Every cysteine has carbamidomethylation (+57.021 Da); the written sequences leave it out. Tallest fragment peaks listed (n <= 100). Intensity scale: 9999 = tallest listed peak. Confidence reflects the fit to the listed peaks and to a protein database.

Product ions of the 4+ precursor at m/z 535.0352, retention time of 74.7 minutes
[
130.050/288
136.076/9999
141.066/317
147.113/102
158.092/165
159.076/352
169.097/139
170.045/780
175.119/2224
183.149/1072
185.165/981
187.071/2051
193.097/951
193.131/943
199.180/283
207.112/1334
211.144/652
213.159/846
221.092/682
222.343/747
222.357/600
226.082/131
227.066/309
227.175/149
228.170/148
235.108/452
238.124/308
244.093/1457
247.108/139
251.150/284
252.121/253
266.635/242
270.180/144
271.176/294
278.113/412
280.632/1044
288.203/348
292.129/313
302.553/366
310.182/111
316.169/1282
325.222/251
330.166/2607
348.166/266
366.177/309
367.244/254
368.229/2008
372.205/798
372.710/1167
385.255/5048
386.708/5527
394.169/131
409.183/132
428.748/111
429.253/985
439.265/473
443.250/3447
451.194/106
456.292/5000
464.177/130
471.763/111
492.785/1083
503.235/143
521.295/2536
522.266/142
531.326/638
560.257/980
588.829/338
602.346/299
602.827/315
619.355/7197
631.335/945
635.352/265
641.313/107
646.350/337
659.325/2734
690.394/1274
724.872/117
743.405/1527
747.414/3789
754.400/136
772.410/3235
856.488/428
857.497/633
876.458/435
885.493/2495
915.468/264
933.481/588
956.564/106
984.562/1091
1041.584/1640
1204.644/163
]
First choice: HLDHGVLLVGYGEGAYAPIR (high)
Error: +0.0 ppm; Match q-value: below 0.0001; From protein: Cysteine proteinase 15A (KK1_031833, A0A151RVH2); Position in protein: 295-314; Precursor neutral mass: 2136.112 Da; Order not fixed by the main ion series: H1-L2
Peaks accounted for:
mz,ion
136.08,immonium Y
619.36,y5+
386.71,b7++
385.26,y3+
456.29,y4+
747.41,y7+
443.25,b8++
772.41,b7+
659.33,b6+
330.17,b6++
521.30,b10++
885.49,b8+
175.12,y1+
187.07,GE internal
368.23,y3-NH3+
1041.58,b10+
244.09,GEG internal
207.11,AY-CO internal
690.39,y6+
984.56,b9+
492.79,b9++
183.15,PI-CO internal
280.63,b5++
185.17,VL-CO internal
560.26,b5+
193.10,GY-CO internal
631.34,b12++
193.13,y3++
213.16,VL internal
221.09,GY internal
211.14,PI internal
857.50,a8+
933.48,y9+
439.27,y4-NH3+
235.11,AY internal
876.46,y8+
278.11,GYG internal
159.08,GE-CO internal
288.20,y2+
602.83,b11++
292.13,GAY internal
366.18,b3+
271.18,y2-NH3+
251.15,b2+
199.18,LL-CO internal
348.17,b3-H2O+
915.47,y9-H2O+
367.24,y3-H2O+
252.12,b4++
158.09,y1-NH3+
1204.64,b11+
227.18,LL internal
270.18,GVL internal
503.24,b4+
169.10,AP internal
754.40,b7-H2O+
409.18,DHGV internal
226.08,GEG-H2O internal
310.18,y5++
641.31,b6-H2O+
956.56,a9+

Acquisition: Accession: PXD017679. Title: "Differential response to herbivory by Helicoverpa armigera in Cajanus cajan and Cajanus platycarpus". The biological material was derived from Cajanus cajan. Recorded for this sample: material: leaf. Enzyme used for proteolysis: trypsin. For these measurements the instrument was Q Exactive HF.